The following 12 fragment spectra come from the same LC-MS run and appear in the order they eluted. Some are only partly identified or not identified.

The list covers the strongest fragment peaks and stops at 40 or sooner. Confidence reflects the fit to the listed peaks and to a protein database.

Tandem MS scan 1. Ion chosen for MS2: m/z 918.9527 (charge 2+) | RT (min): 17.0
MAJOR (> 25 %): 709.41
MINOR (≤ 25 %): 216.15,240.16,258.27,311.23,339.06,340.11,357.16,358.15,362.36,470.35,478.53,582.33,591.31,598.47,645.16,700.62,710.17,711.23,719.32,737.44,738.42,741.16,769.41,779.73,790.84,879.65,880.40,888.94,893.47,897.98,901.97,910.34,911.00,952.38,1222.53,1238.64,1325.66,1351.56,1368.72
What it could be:
* EQVLEDQSK(+43.01)PYDSKK (prob. 0.25)
* another sequence or form (prob. 0.75)
Explained peaks: 240.16 b2-H2O, 339.06 b3-H2O, 357.16 b3, 358.15 b3 13C, 362.36 y3, 737.44 y6

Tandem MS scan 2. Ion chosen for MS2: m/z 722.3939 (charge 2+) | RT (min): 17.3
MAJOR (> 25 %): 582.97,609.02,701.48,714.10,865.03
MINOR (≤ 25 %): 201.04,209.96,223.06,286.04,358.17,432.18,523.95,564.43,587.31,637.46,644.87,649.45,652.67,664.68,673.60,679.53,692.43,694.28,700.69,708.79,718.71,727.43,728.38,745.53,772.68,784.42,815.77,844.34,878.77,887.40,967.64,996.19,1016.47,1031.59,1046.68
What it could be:
* LDEAEAAALKGGK(+43.01)K (prob. 0.25)
* LDEAEAAALKGGKK(+43.01) (prob. 0.05)
* another sequence or form (prob. 0.70)
Too few site-determining ions to place the modification firmly.
Explained peaks under the best match: 358.17 b3, 432.18 y4, 673.60 y6, 815.77 y8

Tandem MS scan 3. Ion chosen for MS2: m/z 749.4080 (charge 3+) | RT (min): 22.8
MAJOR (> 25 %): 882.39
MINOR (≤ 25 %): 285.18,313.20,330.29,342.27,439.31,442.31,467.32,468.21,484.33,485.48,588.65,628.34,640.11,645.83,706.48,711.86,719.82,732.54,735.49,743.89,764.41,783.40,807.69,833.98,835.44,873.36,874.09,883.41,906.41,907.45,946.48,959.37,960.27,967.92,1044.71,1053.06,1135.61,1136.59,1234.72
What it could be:
* AAGLK(+43.01)PTQAMVTKAAGQEFKR (prob. 0.90)
Precursor mass error: +0.9 ppm
Explained peaks: 313.20 b4, 467.32 b5-NH3, 484.33 b5, 706.48 b14^2, 764.41 y6, 835.44 y7, 882.39 y16^2, 906.41 y8, 967.92 y17^2, 1135.61 y10, 1136.59 y10 13C, 1234.72 y11

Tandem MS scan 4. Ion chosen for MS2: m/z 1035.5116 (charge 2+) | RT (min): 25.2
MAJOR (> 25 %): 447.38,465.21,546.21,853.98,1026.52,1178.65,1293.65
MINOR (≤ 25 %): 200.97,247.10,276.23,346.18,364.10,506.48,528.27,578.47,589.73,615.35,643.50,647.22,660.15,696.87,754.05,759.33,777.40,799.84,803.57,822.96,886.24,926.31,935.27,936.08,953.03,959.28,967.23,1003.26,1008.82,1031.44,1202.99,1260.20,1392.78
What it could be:
* SLYTVNVN(+0.98)GQEVMKTETR (prob. 0.99)
Precursor mass error: -0.6 ppm
Explained peaks: 200.97 b2, 276.23 y2, 346.18 b3-H2O, 364.10 b3, 447.38 b4-H2O, 465.21 b4, 506.48 y4, 546.21 b5-H2O, 589.73 y10^2, 647.22 y11^2, 696.87 y12^2, 754.05 y13^2, 759.33 b7-H2O, 777.40 b7, 803.57 y14^2, 853.98 y15^2, 1026.52 prec-H2O^2, 1178.65 y10, 1293.65 y11, 1392.78 y12

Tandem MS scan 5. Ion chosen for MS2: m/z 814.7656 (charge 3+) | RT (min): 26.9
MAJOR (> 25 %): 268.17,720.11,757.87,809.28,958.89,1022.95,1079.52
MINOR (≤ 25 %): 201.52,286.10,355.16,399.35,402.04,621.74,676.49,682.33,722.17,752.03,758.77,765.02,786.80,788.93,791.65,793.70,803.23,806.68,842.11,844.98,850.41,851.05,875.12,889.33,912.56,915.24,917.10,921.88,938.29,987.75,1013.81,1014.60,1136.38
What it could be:
* ATLLQSEKEELLVAN(+0.98)EAAERAR (prob. 0.40)
* another sequence or form (prob. 0.60)
Explained peaks: 201.52 y3^2, 286.10 b3, 402.04 y3, 621.74 b11^2, 722.17 y13^2, 786.80 y14^2, 850.41 y15^2, 915.24 y16^2, 917.10 y8, 958.89 y17^2, 1022.95 y18^2, 1079.52 y19^2

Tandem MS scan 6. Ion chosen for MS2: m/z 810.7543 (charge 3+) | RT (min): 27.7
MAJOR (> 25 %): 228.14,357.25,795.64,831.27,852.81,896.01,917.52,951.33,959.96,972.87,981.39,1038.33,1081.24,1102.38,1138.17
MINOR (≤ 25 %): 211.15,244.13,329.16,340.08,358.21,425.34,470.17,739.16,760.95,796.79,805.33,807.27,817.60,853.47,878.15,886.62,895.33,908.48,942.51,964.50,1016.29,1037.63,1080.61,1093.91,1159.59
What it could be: no confident match

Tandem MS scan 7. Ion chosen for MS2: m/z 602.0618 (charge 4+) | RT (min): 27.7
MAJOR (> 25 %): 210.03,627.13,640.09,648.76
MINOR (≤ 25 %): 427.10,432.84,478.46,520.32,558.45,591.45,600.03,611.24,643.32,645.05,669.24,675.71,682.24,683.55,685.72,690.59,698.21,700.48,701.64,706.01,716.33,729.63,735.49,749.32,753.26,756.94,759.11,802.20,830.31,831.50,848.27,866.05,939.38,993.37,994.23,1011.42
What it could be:
* EAEAKGDFYVPAEHK(+43.01)VAFVVR (prob. 0.70)
* another sequence or form (prob. 0.30)
Explained peaks: 432.84 y11^3, 520.32 y4, 558.45 a6, 591.45 y5, 600.03 y10^2, 640.09 b12^2, 648.76 y11^2, 669.24 y17^3, 690.59 y6, 698.21 y12^2, 830.31 b8-H2O, 831.50 b8-H2O 13C, 848.27 b8, 939.38 y16^2, 993.37 b9-H2O, 1011.42 b9

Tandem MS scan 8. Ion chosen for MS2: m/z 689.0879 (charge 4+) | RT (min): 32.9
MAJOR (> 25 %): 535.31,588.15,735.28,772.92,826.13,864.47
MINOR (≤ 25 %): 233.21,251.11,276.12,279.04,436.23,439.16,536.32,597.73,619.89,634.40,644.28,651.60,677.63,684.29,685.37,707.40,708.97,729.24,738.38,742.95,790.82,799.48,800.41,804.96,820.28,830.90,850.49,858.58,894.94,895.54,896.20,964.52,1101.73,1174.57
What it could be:
* YN(+0.98)C(+57.02)LNWLEKNKDPLNDTVVSAMK (prob. 0.80)
* YNC(+57.02)LNWLEKNKDPLN(+0.98)DTVVSAMK (prob. 0.05)
* YNC(+57.02)LN(+0.98)WLEKNKDPLNDTVVSAMK (prob. 0.05)
Too few site-determining ions to place the modification firmly.
Explained peaks under the best match: 251.11 a2, 279.04 b2, 436.23 y4, 439.16 b3, 535.31 y5, 536.32 y5 13C, 588.15 y11^2, 634.40 y6, 707.40 b17^3, 735.28 y7, 790.82 b12^2, 826.13 b21^3 or y21^3, 850.49 y8, 864.47 y22^3, 894.94 y16^2, 964.52 y9, 1101.73 y19^2, 1174.57 y11

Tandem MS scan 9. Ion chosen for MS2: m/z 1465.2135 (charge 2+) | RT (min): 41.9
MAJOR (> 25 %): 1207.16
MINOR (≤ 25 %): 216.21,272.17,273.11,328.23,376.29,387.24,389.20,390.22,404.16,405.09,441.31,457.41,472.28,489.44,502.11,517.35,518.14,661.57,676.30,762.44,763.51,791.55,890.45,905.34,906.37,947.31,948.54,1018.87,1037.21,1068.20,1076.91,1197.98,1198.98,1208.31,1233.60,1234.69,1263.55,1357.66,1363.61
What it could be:
* SQGMIPYQMGVNFLESQAGKTGFGQPR as its M+1 isotope (prob. 0.45)
* SQGMIPYQMGVNFLESQ(+0.98)AGKTGFGQPR (prob. 0.35)
* SQGMIPYQ(+0.98)MGVNFLESQAGKTGFGQPR (prob. 0.10)
* SQGMIPYQMGVN(+0.98)FLESQAGKTGFGQPR (prob. 0.05)
A deamidated peptide is hard to tell from a heavier isotope of the unmodified one.
Explained peaks under the best match: 216.21 b2, 272.17 y2, 273.11 b3, 376.29 a4, 387.24 b4-NH3, 404.16 b4, 405.09 b4 13C, 457.41 y4, 489.44 a5, 517.35 b5, 661.57 y6, 762.44 y7, 763.51 y7 13C, 890.45 y8, 905.34 b8, 906.37 b8 13C, 947.31 y18^2 or y9, 1233.60 y12, 1263.55 y23^2, 1357.66 y25^2

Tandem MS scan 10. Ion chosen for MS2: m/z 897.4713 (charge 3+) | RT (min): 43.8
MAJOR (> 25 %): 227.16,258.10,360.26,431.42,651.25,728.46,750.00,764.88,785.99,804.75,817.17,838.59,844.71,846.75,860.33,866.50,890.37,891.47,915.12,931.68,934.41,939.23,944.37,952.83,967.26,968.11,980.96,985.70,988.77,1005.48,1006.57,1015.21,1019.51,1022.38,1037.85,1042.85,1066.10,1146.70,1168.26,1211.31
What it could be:
* IIEPYVAWGYPNNK(+43.01)TIHDLLYK (prob. 0.25)
* IIEPYVAWGYPNNKTIHDLLYK(+43.01) (prob. 0.10)
* another sequence or form (prob. 0.65)
Too few site-determining ions to place the modification firmly.
Explained peaks under the best match: 227.16 b2, 651.25 y5, 750.00 y12^2, 860.33 y14^2, 891.47 prec-H2O^3, 952.83 y15^2, 988.77 y16^2, 1037.85 y17^2, 1168.26 y19^2

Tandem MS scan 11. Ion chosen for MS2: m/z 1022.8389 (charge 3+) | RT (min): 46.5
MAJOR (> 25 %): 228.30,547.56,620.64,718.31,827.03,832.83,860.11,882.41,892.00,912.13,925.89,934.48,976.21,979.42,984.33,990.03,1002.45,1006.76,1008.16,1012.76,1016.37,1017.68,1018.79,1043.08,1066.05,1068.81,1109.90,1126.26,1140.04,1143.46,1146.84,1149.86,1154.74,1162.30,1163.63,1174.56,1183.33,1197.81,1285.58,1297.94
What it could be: none found

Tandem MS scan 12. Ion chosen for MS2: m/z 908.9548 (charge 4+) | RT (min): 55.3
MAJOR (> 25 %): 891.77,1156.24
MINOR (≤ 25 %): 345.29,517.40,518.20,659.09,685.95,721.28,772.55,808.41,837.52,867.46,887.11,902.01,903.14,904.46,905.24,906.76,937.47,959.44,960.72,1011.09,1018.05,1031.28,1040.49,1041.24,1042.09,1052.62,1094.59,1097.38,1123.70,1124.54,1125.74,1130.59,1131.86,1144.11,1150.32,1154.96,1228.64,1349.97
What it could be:
* APPSQDVLKEIFNLYDEELDGKIDGTQ(+0.98)VGDVAR (prob. 0.75)
* APPSQDVLKEIFN(+0.98)LYDEELDGKIDGTQVGDVAR (prob. 0.10)
* another sequence or form (prob. 0.15)
Too few site-determining ions to place the modification firmly.
Explained peaks under the best match: 837.52 y16^2, 902.01 y17^2, 906.76 b16-H2O^2, 959.44 y18^2, 1018.05 y10, 1041.24 y19^2, 1097.38 y20^2, 1123.70 b31-H2O^3 or y30^3

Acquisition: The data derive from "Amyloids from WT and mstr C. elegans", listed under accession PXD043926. Sample origin: Caenorhabditis elegans. Young adult worms homogenized in NP-40 lysis buffer, Benzonase-treated; insoluble pellet washed, amyloids recovered in water washes and salted out with 200 mM NaCl; trypsin and chymotrypsin digestion; Orbitrap Fusion Lumos LC-MS/MS. Experimental condition: strain: N2; genotype: wild type; material: whole worms; time: young adult; extract: amyloid enrichment (water-recovered, NaCl-precipitated insoluble fraction). Digestion of the proteins employed trypsin. Tandem mass spectra were obtained on Orbitrap Fusion Lumos by means of HCD fragmentation. Fragment masses are of low resolution, good to about 0.5 m/z.